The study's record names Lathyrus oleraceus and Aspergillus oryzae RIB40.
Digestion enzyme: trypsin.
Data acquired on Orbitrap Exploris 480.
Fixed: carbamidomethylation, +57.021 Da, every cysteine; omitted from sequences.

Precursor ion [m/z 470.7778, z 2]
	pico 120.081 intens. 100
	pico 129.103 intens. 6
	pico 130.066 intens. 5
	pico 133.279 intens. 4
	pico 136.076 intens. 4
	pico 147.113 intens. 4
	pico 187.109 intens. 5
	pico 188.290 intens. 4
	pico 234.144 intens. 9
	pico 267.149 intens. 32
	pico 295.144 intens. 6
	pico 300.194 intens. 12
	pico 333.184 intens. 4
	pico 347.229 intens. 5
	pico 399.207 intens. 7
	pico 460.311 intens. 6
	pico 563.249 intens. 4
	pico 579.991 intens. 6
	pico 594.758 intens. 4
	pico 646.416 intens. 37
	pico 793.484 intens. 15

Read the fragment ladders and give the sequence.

The neutral mass calculated from the precursor m/z 470.7778 and charge 2+ is 939.541 Da.

y series, C-terminal residue first, counted from water plus a proton (19.018):
y1 147.113: +128.095 = K
y2 234.144: +87.031 = S
y3 347.229: +113.085 = L/I
y4 460.311: +113.082 = L/I
y6 646.416: +186.105 = tentatively S + V, order unknown
y7 793.484: +147.068 = F
Gap between the last y ion and the whole peptide (MH+): 147.06 = F

These singly charged ions give only part of the sequence: FF[186.105]LLSK. Any L could be I.

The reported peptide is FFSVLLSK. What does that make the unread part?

- SV: calculated 186.100, observed 186.105
Peptide mass: 939.543 Da (calculated).

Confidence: very strong, 99%
Annotated peaks: {"y1 +K": 147.113, "y2 +S": 234.144, "y3 +L": 347.229, "y4 +L": 460.311, "y6 +SV": 646.416, "y7 +F": 793.484, "b2 +FF": 295.144, "y1-H2O": 129.103, "a2": 267.149, "SV internal": 187.109, "SVL internal": 300.194, "F immonium": 120.081}